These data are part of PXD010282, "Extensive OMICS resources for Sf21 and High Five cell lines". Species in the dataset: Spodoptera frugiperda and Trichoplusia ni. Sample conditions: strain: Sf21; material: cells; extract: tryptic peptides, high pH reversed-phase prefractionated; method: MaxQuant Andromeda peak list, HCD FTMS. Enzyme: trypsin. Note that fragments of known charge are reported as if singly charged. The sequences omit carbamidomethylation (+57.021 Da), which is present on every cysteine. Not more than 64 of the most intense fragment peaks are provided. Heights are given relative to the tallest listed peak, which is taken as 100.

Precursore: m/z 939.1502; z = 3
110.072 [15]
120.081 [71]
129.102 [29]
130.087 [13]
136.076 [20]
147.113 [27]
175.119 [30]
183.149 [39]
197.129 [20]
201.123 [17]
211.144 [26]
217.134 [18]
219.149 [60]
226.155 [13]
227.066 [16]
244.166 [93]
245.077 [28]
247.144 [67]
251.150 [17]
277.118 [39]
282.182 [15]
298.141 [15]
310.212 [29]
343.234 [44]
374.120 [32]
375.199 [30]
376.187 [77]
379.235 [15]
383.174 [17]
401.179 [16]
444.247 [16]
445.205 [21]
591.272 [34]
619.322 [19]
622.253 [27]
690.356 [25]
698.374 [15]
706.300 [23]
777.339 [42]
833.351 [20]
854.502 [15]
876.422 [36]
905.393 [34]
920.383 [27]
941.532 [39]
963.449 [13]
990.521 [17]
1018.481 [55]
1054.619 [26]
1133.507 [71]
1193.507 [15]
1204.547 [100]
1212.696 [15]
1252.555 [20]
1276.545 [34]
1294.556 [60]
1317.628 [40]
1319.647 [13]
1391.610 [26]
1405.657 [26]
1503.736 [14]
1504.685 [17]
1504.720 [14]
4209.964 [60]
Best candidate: HLGPDVAGESN[+0.9840]DTPIVSAISDSPVIVPK (prob. 95%)
PTMs: deamidation on N11
Molecular formula: C123H199N31O44
Theoretical neutral mass: 2814.4287 Da
Intensity explained: 31%
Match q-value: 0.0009
Ions assigned: 110.072 -> imm H, 129.102 -> y1-H2O, 130.087 -> y1-NH3, 147.113 -> y1, 226.155 -> y2-H2O, 244.166 -> y2, 251.150 -> b2, 310.212 -> int(PIV), 343.234 -> y3, 619.322 -> b6, 690.356 -> b7, 854.502 -> y8, 876.422 -> b9, 941.532 -> y9, 963.449 -> b10, 1054.619 -> y10, 1193.507 -> b12, 1212.696 -> y12, 1276.545 -> b13-H2O, 1294.556 -> b13, 1391.610 -> b14, 1504.685 -> b15